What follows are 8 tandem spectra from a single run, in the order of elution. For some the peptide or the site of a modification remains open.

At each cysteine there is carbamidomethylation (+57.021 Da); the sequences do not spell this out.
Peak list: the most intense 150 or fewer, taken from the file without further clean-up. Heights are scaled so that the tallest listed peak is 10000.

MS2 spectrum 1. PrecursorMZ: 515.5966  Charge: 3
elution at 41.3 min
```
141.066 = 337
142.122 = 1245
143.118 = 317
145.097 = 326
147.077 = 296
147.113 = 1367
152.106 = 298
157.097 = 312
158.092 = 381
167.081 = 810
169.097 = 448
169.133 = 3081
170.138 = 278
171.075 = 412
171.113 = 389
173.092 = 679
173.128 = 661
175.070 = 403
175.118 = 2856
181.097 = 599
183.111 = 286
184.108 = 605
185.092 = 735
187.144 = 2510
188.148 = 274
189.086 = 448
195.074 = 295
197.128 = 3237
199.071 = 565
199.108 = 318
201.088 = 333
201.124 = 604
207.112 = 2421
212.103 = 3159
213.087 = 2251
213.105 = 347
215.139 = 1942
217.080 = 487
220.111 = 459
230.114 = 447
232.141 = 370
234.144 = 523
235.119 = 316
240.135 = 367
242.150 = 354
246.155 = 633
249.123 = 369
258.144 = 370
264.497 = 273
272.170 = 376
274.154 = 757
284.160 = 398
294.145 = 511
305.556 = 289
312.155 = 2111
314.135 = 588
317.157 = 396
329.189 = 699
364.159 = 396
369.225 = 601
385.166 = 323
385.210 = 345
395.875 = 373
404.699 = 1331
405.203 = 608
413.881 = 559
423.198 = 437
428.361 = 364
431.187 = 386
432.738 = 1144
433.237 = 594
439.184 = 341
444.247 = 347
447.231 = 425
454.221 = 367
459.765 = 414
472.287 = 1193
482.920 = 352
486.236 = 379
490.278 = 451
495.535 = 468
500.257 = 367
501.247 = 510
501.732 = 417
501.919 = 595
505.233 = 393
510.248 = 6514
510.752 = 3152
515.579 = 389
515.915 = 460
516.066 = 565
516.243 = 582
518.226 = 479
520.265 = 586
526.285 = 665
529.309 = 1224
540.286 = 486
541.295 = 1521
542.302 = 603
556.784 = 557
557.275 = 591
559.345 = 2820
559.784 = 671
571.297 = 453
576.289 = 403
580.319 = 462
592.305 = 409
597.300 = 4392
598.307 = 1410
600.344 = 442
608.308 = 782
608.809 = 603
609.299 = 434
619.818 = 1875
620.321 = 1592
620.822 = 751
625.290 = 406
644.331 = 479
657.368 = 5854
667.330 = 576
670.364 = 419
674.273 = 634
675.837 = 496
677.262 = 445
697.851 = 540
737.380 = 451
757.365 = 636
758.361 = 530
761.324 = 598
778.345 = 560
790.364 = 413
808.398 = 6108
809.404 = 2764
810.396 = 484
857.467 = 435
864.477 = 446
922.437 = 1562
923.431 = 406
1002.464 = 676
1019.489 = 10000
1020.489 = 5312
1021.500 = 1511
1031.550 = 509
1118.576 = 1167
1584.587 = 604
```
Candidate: LTDPVPNPNPHESK
P(correct): 99%
Organism: Homo sapiens
Order not shown by the fragments: L1-T2, P8-N9, P10-E12
What each peak is:
1019.489	y9+
510.248	y9++
808.398	y7+
1020.489	y9+ M+1
597.300	y5+
197.128	b2-H2O+
212.103	PN internal
510.752	y9++ M+1
809.404	y7+ M+1
187.144	a2+
213.087	DP internal
312.155	b3-H2O+
215.139	b2+
922.437	y8+
1021.500	y9+ M+2
598.307	y5+ M+1
147.113	y1+
404.699	y7++
608.308	y11++
185.092	DP-CO internal
173.092	y3-H2O++
1002.464	y9-NH3+
559.784	y10++
526.285	b5+
405.203	y7++ M+1
184.108	PN-CO internal
608.809	y11++ M+1
314.135	TDP internal
199.071	TD-H2O internal
234.144	y2+
501.247	y9-H2O++
217.080	TD internal
737.380	b7+
189.086	TD-CO internal
423.198	PNPN internal
501.732	y9-NH3++
364.159	PHE internal
213.105	PN internal M+1
235.119	PH internal
188.148	a2+ M+1

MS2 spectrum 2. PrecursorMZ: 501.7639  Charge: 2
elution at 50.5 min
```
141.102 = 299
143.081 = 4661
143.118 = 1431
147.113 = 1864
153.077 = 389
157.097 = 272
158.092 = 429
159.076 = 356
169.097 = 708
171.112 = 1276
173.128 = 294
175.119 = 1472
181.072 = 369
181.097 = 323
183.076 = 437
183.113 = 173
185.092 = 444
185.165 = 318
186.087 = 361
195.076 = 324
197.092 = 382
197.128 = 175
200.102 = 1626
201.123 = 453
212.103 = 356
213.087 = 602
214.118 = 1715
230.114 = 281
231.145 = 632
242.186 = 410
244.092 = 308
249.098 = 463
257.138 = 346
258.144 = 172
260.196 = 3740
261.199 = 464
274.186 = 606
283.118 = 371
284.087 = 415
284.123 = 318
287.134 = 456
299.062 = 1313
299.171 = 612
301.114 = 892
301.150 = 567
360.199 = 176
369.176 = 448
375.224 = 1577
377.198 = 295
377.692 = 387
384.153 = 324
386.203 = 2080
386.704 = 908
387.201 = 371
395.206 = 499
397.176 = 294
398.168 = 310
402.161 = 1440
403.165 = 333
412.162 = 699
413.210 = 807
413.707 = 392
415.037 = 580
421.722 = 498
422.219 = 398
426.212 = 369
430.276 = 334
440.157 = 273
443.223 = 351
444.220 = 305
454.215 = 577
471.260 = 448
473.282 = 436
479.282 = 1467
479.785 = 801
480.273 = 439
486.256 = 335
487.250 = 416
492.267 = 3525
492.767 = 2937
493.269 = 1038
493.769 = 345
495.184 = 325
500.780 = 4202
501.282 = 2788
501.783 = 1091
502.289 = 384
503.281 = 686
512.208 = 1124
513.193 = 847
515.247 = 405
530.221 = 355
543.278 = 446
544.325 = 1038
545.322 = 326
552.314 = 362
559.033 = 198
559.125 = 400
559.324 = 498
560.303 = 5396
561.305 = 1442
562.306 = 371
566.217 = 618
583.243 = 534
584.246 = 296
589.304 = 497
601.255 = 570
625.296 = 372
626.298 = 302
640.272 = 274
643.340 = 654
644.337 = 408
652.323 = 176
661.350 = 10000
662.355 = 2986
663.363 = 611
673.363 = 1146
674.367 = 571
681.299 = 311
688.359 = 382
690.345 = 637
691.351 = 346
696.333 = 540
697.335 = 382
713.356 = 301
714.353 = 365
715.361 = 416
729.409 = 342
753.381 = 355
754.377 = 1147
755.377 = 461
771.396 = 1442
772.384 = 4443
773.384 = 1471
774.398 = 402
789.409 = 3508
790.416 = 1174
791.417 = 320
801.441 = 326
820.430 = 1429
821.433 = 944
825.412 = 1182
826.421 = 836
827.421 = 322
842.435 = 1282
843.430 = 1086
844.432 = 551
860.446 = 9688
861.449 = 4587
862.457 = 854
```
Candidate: [+43.0058]-VAQTGQDLK
P(correct): 99%
Organism: Homo sapiens
Order not shown by the fragments: G5-Q6
What each peak is:
661.350	y6+
860.446	y8+
560.303	y5+
143.081	b1+
861.449	y8+ M+1
772.384	y7-NH3+
260.196	y2+
789.409	y7+
662.355	y6+ M+1
386.203	y7-H2O++
147.113	y1+
214.118	b2+
200.102	AQ internal
375.224	y3+
773.384	y7-NH3+ M+1
561.305	y5+ M+1
771.396	y7-H2O+
402.161	TGQD internal
842.435	y8-H2O+
790.416	y7+ M+1
386.704	y7-H2O++ M+1
301.114	GQD internal
862.457	y8+ M+2
643.340	y6-H2O+
663.363	y6+ M+2
301.150	AQT internal
395.206	y7++
421.722	y8-H2O++
261.199	y2+ M+1
287.134	QTG internal
543.278	y5-NH3+
158.092	GQ-CO internal
242.186	y2-H2O+
562.306	y5+ M+2
186.087	GQ internal
159.076	TG internal
212.103	QT-H2O internal
443.223	b4+
486.256	y4-NH3+
403.165	TGQD internal M+1
791.417	y7+ M+2
244.092	QD internal
230.114	QT internal

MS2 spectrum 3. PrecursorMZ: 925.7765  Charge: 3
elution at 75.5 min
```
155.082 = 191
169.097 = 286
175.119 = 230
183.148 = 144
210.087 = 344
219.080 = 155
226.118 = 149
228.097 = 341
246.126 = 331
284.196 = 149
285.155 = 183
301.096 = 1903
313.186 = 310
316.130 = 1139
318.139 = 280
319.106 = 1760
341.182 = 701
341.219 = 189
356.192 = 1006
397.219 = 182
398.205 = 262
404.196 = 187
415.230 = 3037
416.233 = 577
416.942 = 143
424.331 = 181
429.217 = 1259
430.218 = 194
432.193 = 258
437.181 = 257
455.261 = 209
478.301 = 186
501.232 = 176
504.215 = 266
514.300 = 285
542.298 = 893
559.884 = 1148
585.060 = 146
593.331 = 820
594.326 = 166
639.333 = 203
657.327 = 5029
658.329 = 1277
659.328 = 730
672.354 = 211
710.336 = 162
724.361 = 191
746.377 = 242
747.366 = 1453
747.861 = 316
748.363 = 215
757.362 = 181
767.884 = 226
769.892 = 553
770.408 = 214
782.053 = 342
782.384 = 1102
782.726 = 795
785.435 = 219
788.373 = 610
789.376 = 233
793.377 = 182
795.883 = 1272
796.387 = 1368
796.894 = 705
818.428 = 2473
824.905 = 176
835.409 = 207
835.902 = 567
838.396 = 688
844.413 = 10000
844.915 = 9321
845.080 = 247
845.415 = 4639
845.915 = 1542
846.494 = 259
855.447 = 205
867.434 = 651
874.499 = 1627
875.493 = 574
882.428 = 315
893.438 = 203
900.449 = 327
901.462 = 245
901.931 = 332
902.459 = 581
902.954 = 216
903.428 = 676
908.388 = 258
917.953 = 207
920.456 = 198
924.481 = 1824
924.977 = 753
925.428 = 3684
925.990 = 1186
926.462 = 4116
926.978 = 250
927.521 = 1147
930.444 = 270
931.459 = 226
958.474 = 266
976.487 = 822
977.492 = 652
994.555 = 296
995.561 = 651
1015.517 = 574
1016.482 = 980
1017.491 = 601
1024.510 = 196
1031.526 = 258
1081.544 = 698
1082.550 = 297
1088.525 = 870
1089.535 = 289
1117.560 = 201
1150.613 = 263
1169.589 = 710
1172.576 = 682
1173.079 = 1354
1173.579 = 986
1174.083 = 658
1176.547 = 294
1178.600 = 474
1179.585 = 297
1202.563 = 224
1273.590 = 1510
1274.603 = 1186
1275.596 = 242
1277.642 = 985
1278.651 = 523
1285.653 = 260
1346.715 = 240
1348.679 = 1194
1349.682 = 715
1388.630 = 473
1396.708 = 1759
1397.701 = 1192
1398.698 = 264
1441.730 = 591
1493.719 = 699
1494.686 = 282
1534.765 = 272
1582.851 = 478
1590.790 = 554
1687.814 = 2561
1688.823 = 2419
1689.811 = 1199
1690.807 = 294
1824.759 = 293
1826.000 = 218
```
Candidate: ASCLPAM[+15.9949]LLDPPPGSHVIDACAAPGNK
P(correct): 90%
Organism: Homo sapiens
Order not shown by the fragments: A1-C3, P5-L8, P13-V17, I18-D19, A20-A23, P24-K27
What each peak is:
844.413	y17++
844.915	y17++ M+1
657.327	PAM[+15.9949]LLD internal
845.415	y17++ M+2
415.230	y4+
1687.814	y17+
1688.823	y17+ M+1
301.096	b3-H2O+
319.106	b3+
845.915	y17++ M+3
747.366	y15++
796.387	y16++ M+1
1173.079	y23++ M+1
658.329	PAM[+15.9949]LLD internal M+1
795.883	y16++
429.217	LPAM[+15.9949] internal
316.130	PAM[+15.9949] internal
1173.579	y23++ M+2
1016.482	y10+
542.298	PAM[+15.9949]LL internal
1088.525	b10+
659.328	PAM[+15.9949]LLD internal M+2
796.894	y16++ M+2
1493.719	y15+
1172.576	y23++
1174.083	y23++ M+3
788.373	y8+
1017.491	y10+ M+1
416.233	y4+ M+1
835.902	y17-NH3++
1590.790	y16+
901.931	y18++
747.861	y15++ M+1
1089.535	b10+ M+1
958.474	y19++
398.205	y4-NH3+
432.193	b4+
789.376	y8+ M+1
748.363	y15++ M+2
835.409	y17-H2O++
1024.510	b10-CH4SO+
430.218	LPAM[+15.9949] internal M+1
404.196	a4+
397.219	y4-H2O+
226.118	APG internal

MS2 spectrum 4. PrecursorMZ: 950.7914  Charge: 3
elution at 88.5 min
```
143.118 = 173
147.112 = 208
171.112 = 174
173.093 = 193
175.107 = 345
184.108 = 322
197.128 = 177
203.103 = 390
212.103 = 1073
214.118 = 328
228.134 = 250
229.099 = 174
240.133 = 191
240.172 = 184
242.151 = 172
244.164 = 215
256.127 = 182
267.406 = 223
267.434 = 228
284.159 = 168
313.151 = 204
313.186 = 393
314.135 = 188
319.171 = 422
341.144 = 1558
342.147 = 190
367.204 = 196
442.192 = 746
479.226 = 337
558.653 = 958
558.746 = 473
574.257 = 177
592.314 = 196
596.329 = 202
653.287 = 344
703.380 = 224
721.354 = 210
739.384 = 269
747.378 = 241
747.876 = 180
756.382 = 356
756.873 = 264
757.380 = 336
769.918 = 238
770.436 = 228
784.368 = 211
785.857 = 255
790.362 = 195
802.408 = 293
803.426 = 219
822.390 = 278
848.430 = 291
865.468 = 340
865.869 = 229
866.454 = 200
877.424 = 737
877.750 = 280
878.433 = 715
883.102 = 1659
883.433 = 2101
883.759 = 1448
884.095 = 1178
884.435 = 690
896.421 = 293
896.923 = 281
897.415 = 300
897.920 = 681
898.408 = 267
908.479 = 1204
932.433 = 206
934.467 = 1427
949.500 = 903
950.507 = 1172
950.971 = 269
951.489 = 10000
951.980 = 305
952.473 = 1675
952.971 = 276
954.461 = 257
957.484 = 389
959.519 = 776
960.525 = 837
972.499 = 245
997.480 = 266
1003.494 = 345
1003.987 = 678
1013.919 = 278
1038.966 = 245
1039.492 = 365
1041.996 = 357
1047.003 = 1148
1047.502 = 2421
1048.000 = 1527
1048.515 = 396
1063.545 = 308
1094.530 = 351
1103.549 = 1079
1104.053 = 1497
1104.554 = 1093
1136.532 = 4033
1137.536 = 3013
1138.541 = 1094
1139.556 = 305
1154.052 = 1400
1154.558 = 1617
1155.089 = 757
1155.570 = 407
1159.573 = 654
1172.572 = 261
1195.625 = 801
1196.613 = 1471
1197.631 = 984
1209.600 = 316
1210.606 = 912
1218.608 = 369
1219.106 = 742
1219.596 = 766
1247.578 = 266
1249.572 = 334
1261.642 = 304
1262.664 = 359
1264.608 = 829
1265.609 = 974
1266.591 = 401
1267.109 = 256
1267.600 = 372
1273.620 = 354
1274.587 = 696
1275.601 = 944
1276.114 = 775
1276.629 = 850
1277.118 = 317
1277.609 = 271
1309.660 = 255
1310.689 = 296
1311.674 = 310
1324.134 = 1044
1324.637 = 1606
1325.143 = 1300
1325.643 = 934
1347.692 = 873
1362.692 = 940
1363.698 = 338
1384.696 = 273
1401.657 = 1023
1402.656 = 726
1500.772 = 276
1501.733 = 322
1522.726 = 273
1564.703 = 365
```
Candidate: TTPNETISTLNLYHQPSWIFCNGR at M+1
P(correct): 85%
Organism: Homo sapiens
Order not shown by the fragments: T9-L10, S17-I19, F20-R24
What each peak is:
1136.532	y9+
1137.536	y9+ M+1
1047.502	y17++ M+1
883.433	y22+++ M+1
883.102	y22+++
1154.558	y19++ M+1
1324.637	y22++ M+1
341.144	PNE internal
1048.000	y17++ M+2
1104.053	y18++ M+1
1154.052	y19++
1325.143	y22++ M+2
1047.003	y17++
1138.541	y9+ M+2
1104.554	y18++ M+2
1103.549	y18++
1324.134	y22++
1401.657	y11+
1265.609	y10+ M+1
1275.601	y21++
1325.643	y22++ M+3
1264.608	y10+
442.192	TPNE internal
1219.106	y20++ M+1
1402.656	y11+ M+1
1003.987	y16++ M+1
1266.591	y21-H2O++
203.103	b2+
1267.600	y21-NH3++ M+1
1218.608	y20++
1039.492	y8+
1564.703	y12+
1094.530	y18-H2O++
175.107	a2+
1003.494	y16++
653.287	y5+
1209.600	y20-H2O++
896.421	y14++
848.430	b15-H2O++
896.923	y14++ M+1
1247.578	y10-NH3+
1172.572	b11+
1267.109	y21-NH3++
313.151	TPN internal
342.147	PNE internal M+1

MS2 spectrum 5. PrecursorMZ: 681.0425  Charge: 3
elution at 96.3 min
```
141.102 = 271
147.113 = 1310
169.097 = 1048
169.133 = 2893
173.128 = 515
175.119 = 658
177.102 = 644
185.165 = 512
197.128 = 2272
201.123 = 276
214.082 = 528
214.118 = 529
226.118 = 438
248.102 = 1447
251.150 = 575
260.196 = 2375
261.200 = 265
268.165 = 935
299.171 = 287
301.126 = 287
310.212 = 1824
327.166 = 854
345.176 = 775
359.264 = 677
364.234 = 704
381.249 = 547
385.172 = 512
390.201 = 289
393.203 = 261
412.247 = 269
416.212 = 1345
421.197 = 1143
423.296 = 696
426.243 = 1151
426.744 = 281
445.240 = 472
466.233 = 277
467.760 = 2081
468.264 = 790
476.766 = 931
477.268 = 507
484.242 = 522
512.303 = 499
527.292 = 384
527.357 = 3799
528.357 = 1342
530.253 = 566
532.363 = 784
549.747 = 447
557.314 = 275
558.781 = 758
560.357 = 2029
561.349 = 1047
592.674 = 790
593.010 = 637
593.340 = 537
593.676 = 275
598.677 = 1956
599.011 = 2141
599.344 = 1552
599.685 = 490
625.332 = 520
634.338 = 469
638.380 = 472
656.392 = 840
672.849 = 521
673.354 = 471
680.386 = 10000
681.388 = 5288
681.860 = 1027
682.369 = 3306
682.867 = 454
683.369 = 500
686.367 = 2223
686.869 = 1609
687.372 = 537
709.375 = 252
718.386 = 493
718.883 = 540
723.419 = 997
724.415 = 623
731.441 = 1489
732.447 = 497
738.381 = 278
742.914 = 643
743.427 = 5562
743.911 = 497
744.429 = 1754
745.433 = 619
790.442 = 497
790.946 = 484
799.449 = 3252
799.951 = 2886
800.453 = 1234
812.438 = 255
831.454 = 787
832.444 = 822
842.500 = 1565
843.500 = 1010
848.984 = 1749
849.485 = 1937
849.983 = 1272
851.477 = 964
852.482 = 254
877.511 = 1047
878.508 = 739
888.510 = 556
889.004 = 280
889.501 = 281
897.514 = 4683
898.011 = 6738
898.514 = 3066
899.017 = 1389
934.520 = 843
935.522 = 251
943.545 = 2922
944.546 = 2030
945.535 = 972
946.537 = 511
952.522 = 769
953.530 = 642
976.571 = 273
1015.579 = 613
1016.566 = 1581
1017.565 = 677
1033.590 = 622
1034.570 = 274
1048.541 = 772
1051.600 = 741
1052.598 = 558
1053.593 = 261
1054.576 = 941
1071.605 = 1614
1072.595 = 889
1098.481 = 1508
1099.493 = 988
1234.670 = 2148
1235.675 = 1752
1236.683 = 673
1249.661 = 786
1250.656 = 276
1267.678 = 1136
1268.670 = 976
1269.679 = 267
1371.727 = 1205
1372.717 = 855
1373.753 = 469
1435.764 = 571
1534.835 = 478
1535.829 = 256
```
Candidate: [+43.0058]-GFPVLLHYQTVSEPAVIK
P(correct): 99%
Organism: Homo sapiens
Order not shown by the fragments: G1-F2, P14-A15
What each peak is:
898.011	y16++ M+1
743.427	y7+
897.514	y16++
527.357	y5+
799.449	y14++
898.514	y16++ M+2
943.545	y9+
799.951	y14++ M+1
260.196	y2+
686.367	y12++
1234.670	y11+
599.011	y16+++ M+1
944.546	y9+ M+1
560.357	PVLLH internal
598.677	y16+++
849.485	y15++ M+1
310.212	PVL internal
744.429	y7+ M+1
1235.675	y11+ M+1
848.984	y15++
1071.605	y10+
686.869	y12++ M+1
842.500	y8+
599.344	y16+++ M+2
248.102	b2+
899.017	y16++ M+3
416.212	QTVS internal
528.357	y5+ M+1
147.113	y1+
849.983	y15++ M+2
800.453	y14++ M+2
1371.727	y12+
843.500	y8+ M+1
723.419	PVLLHY internal
1054.576	y10-NH3+
268.165	PAV internal
656.392	y6+
364.234	LLH internal
423.296	PVLL internal
359.264	y3+
1236.683	y11+ M+2
742.914	y13++
745.433	y7+ M+2
888.510	y16-H2O++
381.249	PAVI internal
687.372	y12++ M+2
385.172	SEPA internal
790.442	y14-H2O++
790.946	y14-H2O++ M+1
638.380	y6-H2O+
527.292	y10-H2O++
557.314	b5+
261.200	y2+ M+1

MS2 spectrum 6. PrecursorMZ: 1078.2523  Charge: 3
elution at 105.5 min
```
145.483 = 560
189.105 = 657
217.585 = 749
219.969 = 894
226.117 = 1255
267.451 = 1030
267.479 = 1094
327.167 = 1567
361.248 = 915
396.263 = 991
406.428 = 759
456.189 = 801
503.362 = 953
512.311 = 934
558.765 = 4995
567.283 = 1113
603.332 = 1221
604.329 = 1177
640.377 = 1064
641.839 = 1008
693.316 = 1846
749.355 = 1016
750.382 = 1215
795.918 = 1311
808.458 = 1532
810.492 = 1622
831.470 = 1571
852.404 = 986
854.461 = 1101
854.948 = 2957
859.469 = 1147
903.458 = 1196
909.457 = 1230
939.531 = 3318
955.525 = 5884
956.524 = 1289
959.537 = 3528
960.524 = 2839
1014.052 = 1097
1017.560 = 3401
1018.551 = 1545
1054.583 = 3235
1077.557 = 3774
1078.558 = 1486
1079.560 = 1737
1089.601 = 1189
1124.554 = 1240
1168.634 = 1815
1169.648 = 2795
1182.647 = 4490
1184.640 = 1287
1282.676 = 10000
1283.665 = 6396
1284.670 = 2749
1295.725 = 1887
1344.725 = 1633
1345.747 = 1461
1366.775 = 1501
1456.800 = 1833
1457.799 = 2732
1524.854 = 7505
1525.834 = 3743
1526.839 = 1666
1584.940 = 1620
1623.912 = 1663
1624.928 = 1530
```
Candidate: RLLEQGLETQNPTQVGTALQVFYNLGTLK at M+1
P(correct): 90%
Organism: Homo sapiens
Order not shown by the fragments: R1-E4, G6-L7, T9-Q10, P12-Q14, G16-T17, Y23-G26, T27-K29
What each peak is:
1282.676	b11+
1524.854	y14+
955.525	y8+
1182.647	y10+
939.531	b8+
1054.583	y9+
1295.725	y11+
1168.634	b10+
1623.912	y15+
810.492	b7+
327.167	PTQ internal
808.458	y7+
1624.928	y15+ M+1
1366.775	y12+
795.918	b14-H2O++
956.524	y8+ M+1
1089.601	b20++
854.461	b15++
640.377	b5+
641.839	b11++
512.311	b4+
361.248	y3+

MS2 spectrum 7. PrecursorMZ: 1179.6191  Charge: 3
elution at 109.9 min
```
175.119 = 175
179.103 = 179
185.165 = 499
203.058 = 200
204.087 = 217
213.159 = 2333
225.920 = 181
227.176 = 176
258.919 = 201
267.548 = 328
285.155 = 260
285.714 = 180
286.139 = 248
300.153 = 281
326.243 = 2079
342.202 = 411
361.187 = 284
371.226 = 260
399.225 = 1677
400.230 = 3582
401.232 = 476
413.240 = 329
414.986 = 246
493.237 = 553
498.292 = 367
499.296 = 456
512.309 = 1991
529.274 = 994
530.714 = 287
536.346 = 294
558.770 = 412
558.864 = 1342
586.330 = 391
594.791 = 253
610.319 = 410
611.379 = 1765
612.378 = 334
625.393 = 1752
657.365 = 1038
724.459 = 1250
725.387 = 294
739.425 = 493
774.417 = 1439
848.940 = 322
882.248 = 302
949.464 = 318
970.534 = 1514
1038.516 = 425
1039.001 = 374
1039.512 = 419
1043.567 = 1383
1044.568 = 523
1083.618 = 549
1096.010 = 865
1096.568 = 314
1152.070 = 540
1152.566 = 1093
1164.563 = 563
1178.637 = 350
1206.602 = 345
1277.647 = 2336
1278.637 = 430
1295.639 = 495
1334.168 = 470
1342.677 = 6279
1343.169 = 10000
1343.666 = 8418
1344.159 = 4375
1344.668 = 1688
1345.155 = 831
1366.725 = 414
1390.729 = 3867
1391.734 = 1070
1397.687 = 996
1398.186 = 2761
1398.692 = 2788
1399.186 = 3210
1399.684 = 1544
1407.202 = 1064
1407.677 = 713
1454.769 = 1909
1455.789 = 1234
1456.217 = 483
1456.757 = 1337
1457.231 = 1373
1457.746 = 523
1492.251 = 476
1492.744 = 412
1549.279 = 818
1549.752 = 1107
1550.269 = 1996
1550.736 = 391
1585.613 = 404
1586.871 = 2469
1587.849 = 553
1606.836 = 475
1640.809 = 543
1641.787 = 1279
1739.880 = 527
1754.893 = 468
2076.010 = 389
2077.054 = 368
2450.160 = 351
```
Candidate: VLIIDAVQPGNILDSFTVCN[+0.9840]SHVLCIASVPGAR
P(correct): 45%
Other possibilities: VLIIDAVQPGNILDSFTVCNSHVLCIASVPGAR at M+1 (prob. 35%); VLIIDAVQ[+0.9840]PGNILDSFTVCNSHVLCIASVPGAR (prob. 10%)
Organism: Homo sapiens
What each peak is for the leading candidate:
400.230	y4+
1399.186	y26-H2O++ M+2
1398.692	y26-H2O++ M+1
1398.186	y26-H2O++
213.159	b2+
326.243	b3+
625.393	b6+
399.225	IDAV internal
1399.684	y26-H2O++ M+3
1043.567	y10+
1641.787	y15+
724.459	b7+
1549.752	y29++
1152.566	y21++
1407.202	y26++
657.365	y7+
1096.010	y20++
1044.568	y10+ M+1
185.165	a2+
401.232	y4+ M+1
1492.251	y28++
1334.168	y25-H2O++
499.296	y5+
1038.516	y19++
1366.725	y13+
1492.744	y28++ M+1
342.202	IID internal
610.319	PGNILD internal
586.330	y6+
2076.010	y19+
413.240	IIDA internal
536.346	b5-H2O+
300.153	IDA internal
285.155	y6-NH3++
371.226	IASV internal
286.139	DAV internal
175.119	y1+

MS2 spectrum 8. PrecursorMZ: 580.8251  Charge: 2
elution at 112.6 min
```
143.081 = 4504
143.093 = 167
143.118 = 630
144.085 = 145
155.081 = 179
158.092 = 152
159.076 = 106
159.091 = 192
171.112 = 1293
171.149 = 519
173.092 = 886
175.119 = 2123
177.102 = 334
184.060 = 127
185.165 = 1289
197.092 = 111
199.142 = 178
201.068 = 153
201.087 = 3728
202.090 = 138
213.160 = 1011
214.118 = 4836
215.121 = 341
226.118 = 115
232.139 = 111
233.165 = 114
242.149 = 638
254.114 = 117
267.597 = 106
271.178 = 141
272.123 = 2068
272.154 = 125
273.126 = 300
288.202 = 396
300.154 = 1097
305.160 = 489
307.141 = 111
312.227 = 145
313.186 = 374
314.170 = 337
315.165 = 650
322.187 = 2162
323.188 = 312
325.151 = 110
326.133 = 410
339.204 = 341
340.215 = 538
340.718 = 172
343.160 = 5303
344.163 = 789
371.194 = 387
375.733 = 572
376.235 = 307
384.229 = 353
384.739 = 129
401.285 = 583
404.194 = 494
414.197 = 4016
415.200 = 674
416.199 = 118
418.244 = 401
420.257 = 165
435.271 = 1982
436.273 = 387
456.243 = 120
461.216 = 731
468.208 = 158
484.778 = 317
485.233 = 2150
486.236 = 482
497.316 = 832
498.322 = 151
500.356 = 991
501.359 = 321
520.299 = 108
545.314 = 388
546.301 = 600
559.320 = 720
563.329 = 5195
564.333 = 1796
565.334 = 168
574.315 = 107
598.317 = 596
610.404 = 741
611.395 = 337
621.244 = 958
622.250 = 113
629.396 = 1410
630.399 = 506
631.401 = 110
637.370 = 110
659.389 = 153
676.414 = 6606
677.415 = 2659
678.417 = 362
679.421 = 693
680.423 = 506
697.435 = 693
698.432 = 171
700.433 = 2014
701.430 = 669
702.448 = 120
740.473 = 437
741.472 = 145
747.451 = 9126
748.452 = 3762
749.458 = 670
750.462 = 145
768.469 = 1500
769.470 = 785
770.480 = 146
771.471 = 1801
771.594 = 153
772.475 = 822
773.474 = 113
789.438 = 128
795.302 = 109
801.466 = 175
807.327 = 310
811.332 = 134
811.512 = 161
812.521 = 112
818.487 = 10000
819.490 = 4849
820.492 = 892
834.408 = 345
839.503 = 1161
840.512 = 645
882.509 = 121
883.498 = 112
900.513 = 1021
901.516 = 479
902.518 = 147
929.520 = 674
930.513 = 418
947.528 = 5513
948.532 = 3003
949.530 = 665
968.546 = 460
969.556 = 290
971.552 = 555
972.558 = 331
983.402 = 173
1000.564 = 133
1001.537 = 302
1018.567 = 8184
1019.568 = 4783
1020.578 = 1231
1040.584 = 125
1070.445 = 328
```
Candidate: [+43.0058]-VAEAAIQIFR
P(correct): 99%
Organism: Homo sapiens
Order not shown by the fragments: none
What each peak is:
818.487	y7+
747.451	y6+
1018.567	y9+
676.414	y5+
947.528	y8+
343.160	b3+
563.329	y4+
819.490	y7+ M+1
214.118	b2+
1019.568	y9+ M+1
143.081	b1+
414.197	b4+
748.452	y6+ M+1
201.087	AE internal
948.532	y8+ M+1
677.415	y5+ M+1
322.187	y2+
485.233	b5+
175.119	y1+
272.123	AEA internal
435.271	y3+
564.333	y4+ M+1
1020.578	y9+ M+2
820.492	y7+ M+2
173.092	AE-CO internal
344.163	b3+ M+1
415.200	b4+ M+1
929.520	y8-H2O+
749.458	y6+ M+2
949.530	y8+ M+2
315.165	a3+
242.149	IQ internal
546.301	y4-NH3+
598.317	b6+
305.160	y2-NH3+
486.236	b5+ M+1
418.244	y3-NH3+
436.273	y3+ M+1
313.186	AIQ internal
678.417	y5+ M+2
215.121	b2+ M+1
323.188	y2+ M+1
1001.537	y9-NH3+
273.126	AEA internal M+1
801.466	y7-NH3+
565.334	y4+ M+2
659.389	y5-NH3+
158.092	y1-NH3+
144.085	b1+ M+1
750.462	y6+ M+3
202.090	AE internal M+1
1000.564	y9-H2O+
254.114	AEA-H2O internal
325.151	b3-H2O+

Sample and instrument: Material from Homo sapiens was analysed. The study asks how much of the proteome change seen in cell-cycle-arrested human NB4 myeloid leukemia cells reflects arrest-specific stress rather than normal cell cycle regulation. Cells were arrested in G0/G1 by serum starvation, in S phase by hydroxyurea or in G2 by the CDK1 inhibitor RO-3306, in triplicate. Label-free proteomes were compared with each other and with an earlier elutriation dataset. Sample conditions: strain: NB4; material: cells; medium: RPMI-1640; method: label-free nanoLC-MS/MS, Q Exactive, Top10 HCD. The proteins underwent trypsin digestion. Ions fragmented via HCD.